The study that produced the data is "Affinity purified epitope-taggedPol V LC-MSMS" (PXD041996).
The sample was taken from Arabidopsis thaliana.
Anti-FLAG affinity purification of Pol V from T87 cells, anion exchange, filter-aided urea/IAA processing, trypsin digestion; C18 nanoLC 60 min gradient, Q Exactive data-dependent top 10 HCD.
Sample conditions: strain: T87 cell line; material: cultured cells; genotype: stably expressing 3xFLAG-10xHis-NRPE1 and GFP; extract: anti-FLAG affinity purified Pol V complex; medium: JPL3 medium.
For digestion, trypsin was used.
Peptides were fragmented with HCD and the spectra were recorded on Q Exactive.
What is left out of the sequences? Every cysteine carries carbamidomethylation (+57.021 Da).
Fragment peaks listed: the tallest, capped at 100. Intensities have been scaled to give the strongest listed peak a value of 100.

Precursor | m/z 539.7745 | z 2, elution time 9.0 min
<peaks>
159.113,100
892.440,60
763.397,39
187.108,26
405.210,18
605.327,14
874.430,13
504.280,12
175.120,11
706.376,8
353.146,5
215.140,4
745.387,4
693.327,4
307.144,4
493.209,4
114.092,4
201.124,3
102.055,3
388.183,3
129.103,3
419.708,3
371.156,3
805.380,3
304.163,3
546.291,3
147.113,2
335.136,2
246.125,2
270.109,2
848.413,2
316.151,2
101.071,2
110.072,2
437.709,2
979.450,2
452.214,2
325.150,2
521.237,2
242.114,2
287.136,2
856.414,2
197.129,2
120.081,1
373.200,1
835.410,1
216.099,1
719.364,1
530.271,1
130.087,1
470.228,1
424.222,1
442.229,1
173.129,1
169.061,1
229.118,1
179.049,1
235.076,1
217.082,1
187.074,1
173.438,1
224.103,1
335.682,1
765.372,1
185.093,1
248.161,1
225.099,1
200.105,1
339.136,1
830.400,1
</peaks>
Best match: SVEGTTVTER
P(correct): 99%
Mods: none
Formula: C43H75N13O19
Theoretical neutral mass: 1077.5302 Da
Precursor error: +3.9 ppm
Explained intensity: 77%
Bonds covered: 8 of 9
Fragment annotation: 102.055: immonium E; 159.113: a2; 169.061: internal EG-H2O; 173.129: internal TV-CO; 175.120: y1; 187.074: internal EG; 187.108: b2; 201.124: internal TV; 229.118: internal VE; 287.136: y2-NH3; 304.163: y2; 316.151: b3; 373.200: y7-H2O^2+; 388.183: y3-NH3; 405.210: y3; 504.280: y4; 605.327: y5; 706.376: y6; 745.387: y7-H2O; 763.397: y7; 874.430: y8-H2O; 892.440: y8